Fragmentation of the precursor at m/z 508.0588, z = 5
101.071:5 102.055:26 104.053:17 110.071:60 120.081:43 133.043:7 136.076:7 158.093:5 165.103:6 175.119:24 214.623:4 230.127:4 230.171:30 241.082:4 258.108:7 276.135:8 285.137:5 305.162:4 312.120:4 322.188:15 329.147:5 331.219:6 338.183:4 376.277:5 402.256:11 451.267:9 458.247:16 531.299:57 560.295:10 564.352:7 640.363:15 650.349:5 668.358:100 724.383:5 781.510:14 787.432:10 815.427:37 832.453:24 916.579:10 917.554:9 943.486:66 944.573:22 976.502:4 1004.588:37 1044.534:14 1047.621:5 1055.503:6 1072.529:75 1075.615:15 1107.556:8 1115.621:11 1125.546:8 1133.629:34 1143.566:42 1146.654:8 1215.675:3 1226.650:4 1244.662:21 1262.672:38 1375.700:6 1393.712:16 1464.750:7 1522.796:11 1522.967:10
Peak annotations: y1 +R 175.119, y2 +F 322.188, y3++ +H 230.127, y4 +T 560.295, y5 +K(+229.16) 917.554, y6 +S 1004.588, y7 +E 1133.629, y8 +E 1262.672, y9 +M 1393.712, y10 +A 1464.750, b1 +(+229.16)-T 331.219, b2 +A 402.256, b3 +E 531.299, b4 +H 668.358, b5 +F 815.427, b6 +Q 943.486, b7 +E 1072.529, b8 +A 1143.566, y1-NH3 158.093, y2-NH3 305.162, y7-H2O 1115.621, y8-H2O 1244.662, y9-H2O 1375.700, b4-H2O 650.349, b7-NH3 1055.503, b8-H2O 1125.546, a4 640.363, a5 787.432, a7 1044.534, int QE 258.108, int FQ 276.135, int HF 285.137, int QEA 329.147, immonium Q 101.071, immonium E 102.055, immonium M 104.053, immonium H 110.071, immonium F 120.081, tag ion 230.171
Assignment: (+229.16)-TAEHFQEAMEESK(+229.16)THFR
Est. probability: 0.99
Mods: a TMT 6/10/11-plex tag on the N-terminus and a TMT 6/10/11-plex tag on K13
Elemental formula: C105[13C]8H172N28[15N]2O34S
Theoretical neutral mass: 2535.2582 Da
Bond coverage: 16 of 16
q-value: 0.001
From protein: 45 kDa calcium-binding protein (SDF4, Q9BRK5)
Position in protein: 131-147
Precursor neutral mass: 2535.258 Da
Order not fixed by the main ion series: none

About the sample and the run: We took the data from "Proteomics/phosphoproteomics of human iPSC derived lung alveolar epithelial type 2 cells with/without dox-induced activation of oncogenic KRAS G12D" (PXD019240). The material is from Homo sapiens. Experimental condition: strain: iPSC line with NKX2-1 GFP and SFTPC tdTomato reporters; material: iPSC-derived alveolar epithelial type 2 cells; genotype: doxycycline-inducible KRAS G12D in AAVS1; extract: whole proteome; tmt mix: doxycycline vs vehicle. Proteins were digested with trypsin. Acquisition was done on Q Exactive HF-X. Fragment peaks have been charge-reduced to 1+ wherever their charge could be determined.